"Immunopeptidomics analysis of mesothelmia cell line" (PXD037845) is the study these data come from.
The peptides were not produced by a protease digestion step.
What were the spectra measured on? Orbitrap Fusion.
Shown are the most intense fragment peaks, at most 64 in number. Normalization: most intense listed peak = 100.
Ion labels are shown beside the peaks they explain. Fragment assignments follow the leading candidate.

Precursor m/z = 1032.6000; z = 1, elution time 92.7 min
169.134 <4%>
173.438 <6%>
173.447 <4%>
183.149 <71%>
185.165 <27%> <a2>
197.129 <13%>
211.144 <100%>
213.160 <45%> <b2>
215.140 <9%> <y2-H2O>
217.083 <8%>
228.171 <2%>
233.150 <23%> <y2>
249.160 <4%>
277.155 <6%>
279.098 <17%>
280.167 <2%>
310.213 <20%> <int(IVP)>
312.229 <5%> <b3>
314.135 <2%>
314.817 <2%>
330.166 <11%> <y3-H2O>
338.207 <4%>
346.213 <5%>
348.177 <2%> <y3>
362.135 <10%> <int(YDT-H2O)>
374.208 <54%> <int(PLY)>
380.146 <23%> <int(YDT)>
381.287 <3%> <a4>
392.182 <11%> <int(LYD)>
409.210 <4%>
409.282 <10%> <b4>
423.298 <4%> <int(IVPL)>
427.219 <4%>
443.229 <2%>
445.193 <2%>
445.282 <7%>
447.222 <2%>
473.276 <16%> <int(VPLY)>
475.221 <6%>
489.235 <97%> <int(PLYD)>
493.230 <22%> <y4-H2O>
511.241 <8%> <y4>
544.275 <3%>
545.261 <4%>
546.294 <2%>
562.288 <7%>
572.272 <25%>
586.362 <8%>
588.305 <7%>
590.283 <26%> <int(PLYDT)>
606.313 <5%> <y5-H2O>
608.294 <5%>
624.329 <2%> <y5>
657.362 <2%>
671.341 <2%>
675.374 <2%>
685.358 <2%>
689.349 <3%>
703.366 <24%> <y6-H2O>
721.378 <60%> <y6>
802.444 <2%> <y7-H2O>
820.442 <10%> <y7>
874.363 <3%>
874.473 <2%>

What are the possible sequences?
1. VIVPLYDTL (prob. 99%)

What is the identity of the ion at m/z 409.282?
Ion b4 is the peak at m/z 409.282: the first 4 residues (VIVP), charge 1+.

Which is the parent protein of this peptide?
Long-chain-fatty-acid--CoA ligase 1 (ACSL1, P33121), residues 173 to 181.